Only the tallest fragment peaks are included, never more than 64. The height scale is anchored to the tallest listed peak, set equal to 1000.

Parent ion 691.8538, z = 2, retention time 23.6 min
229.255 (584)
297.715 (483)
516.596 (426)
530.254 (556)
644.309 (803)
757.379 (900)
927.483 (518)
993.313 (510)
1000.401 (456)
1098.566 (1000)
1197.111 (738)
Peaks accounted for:
| m/z | ion |
|---|---|
| 530.25 | y4 |
| 757.38 | y6 +IN |
| 927.48 | y8 +GI |
Best match: GVQGNGIINPEER (90%)
Elemental formula: C57H95N19O21
Matched intensity: 28%
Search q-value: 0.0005
Precursor neutral mass: 1381.693 Da
Residues whose order the peaks leave open: G1-N5, G6-I7, I8-N9, P10-R13

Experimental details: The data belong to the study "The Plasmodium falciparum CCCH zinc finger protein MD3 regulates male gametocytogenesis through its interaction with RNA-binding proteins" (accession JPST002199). The sample: organism: Plasmodium falciparum. The proteins had been digested by trypsin. Method used for fragmentation: HCD.